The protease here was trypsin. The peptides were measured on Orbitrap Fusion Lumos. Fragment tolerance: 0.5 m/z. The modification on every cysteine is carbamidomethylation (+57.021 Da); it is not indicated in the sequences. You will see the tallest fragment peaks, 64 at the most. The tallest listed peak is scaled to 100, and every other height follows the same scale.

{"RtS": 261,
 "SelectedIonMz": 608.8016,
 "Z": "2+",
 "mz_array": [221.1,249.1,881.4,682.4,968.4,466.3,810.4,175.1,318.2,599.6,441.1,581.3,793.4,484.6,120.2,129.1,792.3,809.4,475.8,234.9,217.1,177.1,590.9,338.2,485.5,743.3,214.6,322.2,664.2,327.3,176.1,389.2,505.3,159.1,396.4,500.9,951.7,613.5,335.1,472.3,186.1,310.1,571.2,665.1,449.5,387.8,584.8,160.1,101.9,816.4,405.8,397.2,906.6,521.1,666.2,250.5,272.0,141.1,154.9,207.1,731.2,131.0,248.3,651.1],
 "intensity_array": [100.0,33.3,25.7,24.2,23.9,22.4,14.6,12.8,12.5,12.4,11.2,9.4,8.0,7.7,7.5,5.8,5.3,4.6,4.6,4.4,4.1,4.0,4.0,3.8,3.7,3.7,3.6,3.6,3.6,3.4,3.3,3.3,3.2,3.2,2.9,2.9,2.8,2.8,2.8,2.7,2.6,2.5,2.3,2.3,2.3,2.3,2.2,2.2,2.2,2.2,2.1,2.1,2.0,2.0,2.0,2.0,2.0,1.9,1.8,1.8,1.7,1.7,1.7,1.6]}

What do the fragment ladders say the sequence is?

At charge 2+, a precursor m/z of 608.8016 gives a neutral mass of 1215.589 Da.

y-ion ladder, read starting at the C-terminus, from H2O plus a proton (19.018):
y1 175.1: +156.1 = R
y2 338.2: +163.1 = Y
y3 466.3: +128.1 = K/Q
y4 581.3: +115.0 = D
y5 682.4: +101.1 = T
y6 810.4: +128.0 = K/Q
y7 881.4: +71.0 = A
y8 968.4: +87.0 = S
Difference between MH+ and the last y ion: 248.2 = a gap (could be F + T, or M(+15.99) + T, in either order)

Putting the steps together: [248.2 Da]SA(K/Q)TD(K/Q)YR. This is not a full sequence.

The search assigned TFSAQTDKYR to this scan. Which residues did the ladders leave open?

- TF: calculated 248.116, observed 248.2
Total: 1215.588 Da calculated, 1215.589 Da from the precursor.

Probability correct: 99%
Fragment matches:
  221.1 a2
  249.1 b2
  881.4 y7
  682.4 y5
  968.4 y8
  466.3 y3
  810.4 y6
  175.1 y1
  318.2 b3-H2O
  599.6 precursor-H2O^2+
  441.1 y7^2+
  581.3 y4
  793.4 y6-NH3
  120.2 imm F
  338.2 y2
  389.2 b4-H2O
  405.8 y6^2+